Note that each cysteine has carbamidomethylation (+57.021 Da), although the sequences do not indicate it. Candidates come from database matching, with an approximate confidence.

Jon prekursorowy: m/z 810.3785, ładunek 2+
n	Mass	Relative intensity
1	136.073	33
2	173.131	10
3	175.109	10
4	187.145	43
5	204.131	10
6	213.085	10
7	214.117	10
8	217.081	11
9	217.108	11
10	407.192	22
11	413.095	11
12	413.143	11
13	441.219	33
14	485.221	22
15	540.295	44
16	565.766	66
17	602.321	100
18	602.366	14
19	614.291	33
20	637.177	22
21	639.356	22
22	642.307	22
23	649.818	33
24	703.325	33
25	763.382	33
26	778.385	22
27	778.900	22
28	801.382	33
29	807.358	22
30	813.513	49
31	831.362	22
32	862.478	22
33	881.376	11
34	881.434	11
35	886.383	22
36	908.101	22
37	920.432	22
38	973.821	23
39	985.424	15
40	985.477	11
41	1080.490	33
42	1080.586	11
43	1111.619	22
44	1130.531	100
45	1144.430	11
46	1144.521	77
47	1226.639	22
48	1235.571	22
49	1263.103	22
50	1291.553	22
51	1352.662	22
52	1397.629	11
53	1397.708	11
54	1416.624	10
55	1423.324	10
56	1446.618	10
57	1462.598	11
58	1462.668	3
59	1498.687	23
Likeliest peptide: TINFGGM[+15.9949]DEVVHER
Confidence in the match: 0.90
Modifications: oxidation on M7 | Calculated mass: 1618.7410 Da | Share of listed intensity explained: 23% | Backbone bonds with an ion: 6 of 13 | Measured neutral mass: 1618.742 Da | Order taken from the database: T1-I2, G5-E9, H12-R14
What each peak is: 187.145 a2; 441.219 y3; 540.295 y4; 639.356 y5; 703.325 y12 2+; 778.385 precursor-CH4SO 2+; 801.382 precursor-H2O 2+; 1144.521 y10; 1291.553 y11

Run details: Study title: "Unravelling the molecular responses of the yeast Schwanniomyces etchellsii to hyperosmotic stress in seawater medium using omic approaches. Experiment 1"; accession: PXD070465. The protease here was trypsin. Analysis was carried out on TripleTOF 6600+.